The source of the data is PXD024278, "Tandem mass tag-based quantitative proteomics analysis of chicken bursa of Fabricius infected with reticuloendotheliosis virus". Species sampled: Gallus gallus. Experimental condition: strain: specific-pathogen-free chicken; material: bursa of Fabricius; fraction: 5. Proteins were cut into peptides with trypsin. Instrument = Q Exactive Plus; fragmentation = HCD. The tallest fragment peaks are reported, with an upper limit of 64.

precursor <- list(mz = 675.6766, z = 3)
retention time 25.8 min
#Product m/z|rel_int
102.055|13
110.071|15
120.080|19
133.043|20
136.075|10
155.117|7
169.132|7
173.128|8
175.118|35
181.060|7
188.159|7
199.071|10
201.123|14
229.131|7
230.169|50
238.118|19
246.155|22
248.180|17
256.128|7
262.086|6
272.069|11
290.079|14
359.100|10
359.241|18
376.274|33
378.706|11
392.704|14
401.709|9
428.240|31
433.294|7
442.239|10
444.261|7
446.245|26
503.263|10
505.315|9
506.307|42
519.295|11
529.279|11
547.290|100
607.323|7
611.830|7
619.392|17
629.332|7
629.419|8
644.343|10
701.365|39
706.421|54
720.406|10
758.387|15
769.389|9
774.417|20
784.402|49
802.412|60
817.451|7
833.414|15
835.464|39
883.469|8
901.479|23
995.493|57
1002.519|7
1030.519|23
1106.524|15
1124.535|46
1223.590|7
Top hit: (+229.16)-SETPGTVEC(+57.02)ESLFLAR 0.99
Formula: C84[13C]4H142N21[15N]O30S; Mass error: -0.4 ppm; Explained intensity: 74%; Bond coverage: 14 of 15; Order not shown by the fragments: S1-E2
Ion assignments: E immonium = 102.06; F immonium = 120.08; C(cam) immonium = 133.04; int(TV-CO) = 173.13; y1 = 175.12; int(TV) = 201.12; y2-NH3 = 229.13; intact tag = 230.17; int(TPG-H2O) = 238.12; y2 = 246.16; int(TPG) = 256.13; int(EC(+57.02)-CO) = 262.09; int(EC(+57.02)-H2O) = 272.07; int(EC(+57.02)) = 290.08; y3 = 359.24; b2 = 446.25; y4 = 506.31; a3 = 519.30; b3-H2O = 529.28; b3 = 547.29; y5 = 619.39; b4 = 644.34; b5 = 701.37; y6 = 706.42; a6 = 774.42; b6-H2O = 784.40; b6 = 802.41; y7-H2O = 817.45; y7 = 835.46; b7-H2O = 883.47; b7 = 901.48; y8 = 995.49; b8 = 1030.52; y9-H2O = 1106.52; y9 = 1124.54